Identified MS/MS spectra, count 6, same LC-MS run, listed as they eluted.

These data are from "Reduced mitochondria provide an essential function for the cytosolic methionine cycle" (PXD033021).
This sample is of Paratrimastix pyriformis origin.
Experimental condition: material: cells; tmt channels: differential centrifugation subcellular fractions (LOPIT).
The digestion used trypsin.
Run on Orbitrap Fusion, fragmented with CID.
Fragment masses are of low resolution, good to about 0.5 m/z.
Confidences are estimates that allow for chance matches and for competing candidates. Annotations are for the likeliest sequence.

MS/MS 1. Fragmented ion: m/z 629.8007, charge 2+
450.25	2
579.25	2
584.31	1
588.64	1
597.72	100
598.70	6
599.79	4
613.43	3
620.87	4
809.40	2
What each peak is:
450.25: y3
620.87: p-H2O 2+
809.40: b5
ID: [+229.1629]-M[+15.9949]SSEEFQR
Est. probability: 0.90
Calculated monoisotopic mass: 1257.5862 Da
Error: +0.5 ppm
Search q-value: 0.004

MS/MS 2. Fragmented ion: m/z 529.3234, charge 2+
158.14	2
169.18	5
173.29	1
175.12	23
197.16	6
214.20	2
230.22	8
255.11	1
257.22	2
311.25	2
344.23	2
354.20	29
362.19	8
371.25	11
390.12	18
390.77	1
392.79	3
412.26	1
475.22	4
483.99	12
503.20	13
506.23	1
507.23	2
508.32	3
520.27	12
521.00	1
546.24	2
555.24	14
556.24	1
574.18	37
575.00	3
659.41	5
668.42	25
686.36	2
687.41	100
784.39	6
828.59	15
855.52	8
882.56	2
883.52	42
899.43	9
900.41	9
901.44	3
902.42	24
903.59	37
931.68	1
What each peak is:
175.12: y1
257.22: y2-NH3
354.20: y3-NH3
362.19: a1
371.25: y3
390.12: b1
475.22: a2
483.99: y4
503.20: b2
520.27: p-H2O 2+
555.24: y5
574.18: b3
575.00: b3 13C
659.41: a4
668.42: y6
687.41: b4
784.39: b5
855.52: a6
883.52: b6
ID: [+229.1629]-C[+57.0215]LALPVR
Est. probability: 0.99
Calculated monoisotopic mass: 1056.6317 Da
Error: +0.5 ppm
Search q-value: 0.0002

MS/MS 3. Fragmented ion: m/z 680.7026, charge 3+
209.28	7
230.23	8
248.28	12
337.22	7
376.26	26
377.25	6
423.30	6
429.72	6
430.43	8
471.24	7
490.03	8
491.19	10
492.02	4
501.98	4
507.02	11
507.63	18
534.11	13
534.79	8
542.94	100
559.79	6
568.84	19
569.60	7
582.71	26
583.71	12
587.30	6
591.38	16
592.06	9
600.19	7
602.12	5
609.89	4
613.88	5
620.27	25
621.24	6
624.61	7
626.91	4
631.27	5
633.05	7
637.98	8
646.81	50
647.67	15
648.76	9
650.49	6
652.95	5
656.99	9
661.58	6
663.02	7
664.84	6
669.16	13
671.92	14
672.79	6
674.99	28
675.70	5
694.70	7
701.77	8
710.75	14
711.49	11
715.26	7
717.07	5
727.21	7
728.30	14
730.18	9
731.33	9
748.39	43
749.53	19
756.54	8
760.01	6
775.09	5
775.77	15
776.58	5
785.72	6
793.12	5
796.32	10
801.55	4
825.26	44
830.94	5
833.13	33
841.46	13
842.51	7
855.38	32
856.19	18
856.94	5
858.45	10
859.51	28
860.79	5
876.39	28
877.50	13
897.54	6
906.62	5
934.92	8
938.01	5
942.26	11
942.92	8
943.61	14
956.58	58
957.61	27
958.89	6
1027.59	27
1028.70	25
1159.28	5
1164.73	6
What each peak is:
376.26: y1
377.25: y1 13C
471.24: b3
491.19: y2
492.02: y2 13C
542.94: y7 2+
582.71: b9 2+
591.38: y8-H2O 2+
620.27: y3
621.24: y3 13C
646.81: b10 2+
656.99: y9 2+
674.99: p-H2O 3+
710.75: b11 2+
728.30: b5
731.33: y4-NH3
748.39: y4
749.53: y4 13C
833.13: b13 2+
841.46: b6
842.51: b6 13C
858.45: y5-H2O
876.39: y5
956.58: b7
957.61: b7 13C
1027.59: b8
1164.73: b9
ID: [+229.1629]-GALAWLDAHQQEDK[+229.1629]
Est. probability: 0.99
Calculated monoisotopic mass: 2039.0842 Da
Error: +0.9 ppm
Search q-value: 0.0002

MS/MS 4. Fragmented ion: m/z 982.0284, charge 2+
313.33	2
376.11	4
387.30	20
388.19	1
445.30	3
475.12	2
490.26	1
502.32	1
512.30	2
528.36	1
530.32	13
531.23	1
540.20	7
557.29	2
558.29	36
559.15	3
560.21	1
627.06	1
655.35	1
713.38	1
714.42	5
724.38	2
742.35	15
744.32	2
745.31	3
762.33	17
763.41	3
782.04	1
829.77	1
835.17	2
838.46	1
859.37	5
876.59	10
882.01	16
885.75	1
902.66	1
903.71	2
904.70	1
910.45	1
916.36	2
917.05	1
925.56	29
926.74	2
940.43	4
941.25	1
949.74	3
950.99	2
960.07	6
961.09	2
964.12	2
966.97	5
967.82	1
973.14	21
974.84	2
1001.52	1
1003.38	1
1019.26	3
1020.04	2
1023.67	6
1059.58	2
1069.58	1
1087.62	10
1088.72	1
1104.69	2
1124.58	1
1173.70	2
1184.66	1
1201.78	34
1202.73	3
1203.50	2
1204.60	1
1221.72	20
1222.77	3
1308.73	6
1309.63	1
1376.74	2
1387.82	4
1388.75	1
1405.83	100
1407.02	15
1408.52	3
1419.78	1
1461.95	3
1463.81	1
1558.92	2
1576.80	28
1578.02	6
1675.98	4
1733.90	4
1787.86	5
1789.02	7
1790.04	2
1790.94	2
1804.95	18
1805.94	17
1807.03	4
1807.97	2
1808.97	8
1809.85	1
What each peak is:
387.30: y3
388.19: y3 13C
512.30: y8 2+
530.32: a3
558.29: b3
559.15: b3 13C
714.42: a5
742.35: b5
745.31: y6-NH3
762.33: y6
763.41: y6 13C
859.37: y7-NH3
876.59: y7
882.01: y13 2+
925.56: y14 2+
940.43: b7
941.25: b7 13C
973.14: p-H2O 2+
1023.67: y8
1087.62: b8
1088.72: b8 13C
1173.70: a9
1201.78: b9
1202.73: b9 13C
1221.72: y10
1222.77: y10 13C
1308.73: y11
1309.63: y11 13C
1387.82: y12-H2O
1405.83: y12
1407.02: y12 13C
1461.95: b11
1558.92: b12-H2O
1576.80: b12
1675.98: b13
1789.02: b14
1790.04: b14 13C
ID: [+42.0106]-ASK[+229.1629]PSPTFNPYDVLR
Est. probability: 0.99
Calculated monoisotopic mass: 1962.0414 Da
Error: +0.4 ppm
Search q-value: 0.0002

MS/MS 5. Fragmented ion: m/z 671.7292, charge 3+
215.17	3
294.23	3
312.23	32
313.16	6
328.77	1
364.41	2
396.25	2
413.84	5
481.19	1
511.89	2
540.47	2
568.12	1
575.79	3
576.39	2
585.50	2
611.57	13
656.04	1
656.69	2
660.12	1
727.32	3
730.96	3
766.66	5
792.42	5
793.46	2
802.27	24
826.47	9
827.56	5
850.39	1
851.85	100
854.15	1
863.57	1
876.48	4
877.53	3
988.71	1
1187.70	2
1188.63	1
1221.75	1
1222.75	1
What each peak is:
215.17: y2
294.23: y3-H2O
312.23: y3
364.41: b7 2+
413.84: b8 2+
575.79: b12 2+
611.57: b13 2+
727.32: b7
730.96: b16 2+
766.66: b17 2+
792.42: y9
793.46: y9 13C
802.27: b18 2+
826.47: b8
827.56: b8 13C
851.85: b19 2+
1187.70: y14
1188.63: y14 13C
1221.75: b13
1222.75: b13 13C
ID: [+229.1629]-AAAAAAAVPVGAAPAAAAVPPV
Est. probability: 0.90
Calculated monoisotopic mass: 2012.1622 Da
Error: +1.8 ppm
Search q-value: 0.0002

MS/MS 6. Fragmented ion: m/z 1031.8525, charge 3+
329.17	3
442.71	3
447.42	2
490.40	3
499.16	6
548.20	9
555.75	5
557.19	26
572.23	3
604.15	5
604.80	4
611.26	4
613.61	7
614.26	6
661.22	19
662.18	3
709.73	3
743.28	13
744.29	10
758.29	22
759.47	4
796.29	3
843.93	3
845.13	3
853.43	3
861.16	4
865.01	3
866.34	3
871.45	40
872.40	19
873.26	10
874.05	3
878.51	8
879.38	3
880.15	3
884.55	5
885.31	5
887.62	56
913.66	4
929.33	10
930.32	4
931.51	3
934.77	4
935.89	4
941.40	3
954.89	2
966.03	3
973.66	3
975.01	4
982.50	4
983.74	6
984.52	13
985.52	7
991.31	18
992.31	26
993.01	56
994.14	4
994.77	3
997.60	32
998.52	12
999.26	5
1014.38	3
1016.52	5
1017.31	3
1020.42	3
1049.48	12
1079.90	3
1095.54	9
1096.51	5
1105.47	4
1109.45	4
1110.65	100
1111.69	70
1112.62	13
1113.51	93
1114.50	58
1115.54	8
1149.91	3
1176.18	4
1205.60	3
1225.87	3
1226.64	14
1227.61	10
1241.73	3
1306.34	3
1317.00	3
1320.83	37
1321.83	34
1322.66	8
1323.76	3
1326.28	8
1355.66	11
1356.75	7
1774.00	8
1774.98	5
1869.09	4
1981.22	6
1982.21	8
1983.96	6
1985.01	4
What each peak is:
329.17: y3
557.19: y11 2+
572.23: y5
872.40: y8
873.26: y8 13C
878.51: y17-H2O 2+
884.55: b5
887.62: y17 2+
929.33: y9
930.32: y9 13C
991.31: b15 2+
992.31: y19 2+
997.60: b6
998.52: b6 13C
1016.52: y10
1049.48: y20 2+
1095.54: y11-H2O
1110.65: b7
1113.51: y11
1114.50: y11 13C
1176.18: b19 2+
1226.64: y12
1227.61: y12 13C
1320.83: b9
1321.83: b9 13C
1355.66: y13
1356.75: y13 13C
1981.22: b15
1982.21: b15 13C
1983.96: y19
1985.01: y19 13C
ID: [+229.1629]-NFYETLLPLPSSFELPSGEGNQDGPR
Est. probability: 0.99
Calculated monoisotopic mass: 3092.5294 Da
Error: +2.0 ppm
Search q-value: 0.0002